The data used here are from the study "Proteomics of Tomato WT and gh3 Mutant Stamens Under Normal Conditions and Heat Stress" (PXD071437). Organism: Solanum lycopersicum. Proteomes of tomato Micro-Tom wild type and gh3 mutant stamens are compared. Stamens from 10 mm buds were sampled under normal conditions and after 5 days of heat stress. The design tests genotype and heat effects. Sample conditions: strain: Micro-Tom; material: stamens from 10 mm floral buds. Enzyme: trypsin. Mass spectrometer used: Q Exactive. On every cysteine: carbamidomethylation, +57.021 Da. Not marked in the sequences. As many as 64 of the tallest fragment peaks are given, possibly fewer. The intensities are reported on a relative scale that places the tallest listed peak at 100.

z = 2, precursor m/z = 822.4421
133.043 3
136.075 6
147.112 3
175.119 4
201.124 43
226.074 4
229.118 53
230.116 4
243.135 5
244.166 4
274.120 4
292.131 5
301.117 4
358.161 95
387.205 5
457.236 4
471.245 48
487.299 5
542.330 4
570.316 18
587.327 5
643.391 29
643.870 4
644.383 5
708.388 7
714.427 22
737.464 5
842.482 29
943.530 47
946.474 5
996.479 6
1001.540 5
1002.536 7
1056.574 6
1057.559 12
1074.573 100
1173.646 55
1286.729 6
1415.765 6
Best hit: DIELVMTQAGVSRPK
Assignment confidence: secure
Close rivals: none found
Mods: none; Monoisotopic mass: 1642.8712 Da; Share of listed intensity explained: 89%; Bond coverage: 11 of 14; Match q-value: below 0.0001; From protein: NAC-A/B domain-containing protein (A0A3Q7IKU9); Location: 160-174; Protein's organism: Solanum lycopersicum; Order not shown by the fragments: D1-I2, G10-V11, S12-R13
Annotation: 147.112 = y1, 244.166 = y2, 487.299 = y4, 643.391 = y6, 714.427 = y7, 842.482 = y8, 943.530 = y9, 1074.573 = y10, 1173.646 = y11, 587.327 = y11(2+), 1286.729 = y12, 643.870 = y12(2+), 1415.765 = y13, 708.388 = y13(2+), 229.118 = b2, 358.161 = b3, 471.245 = b4, 570.316 = b5, 1056.574 = y10-18, 1057.559 = y10-17, 201.124 = a2, 230.116 = int TQ, 243.135 = int IE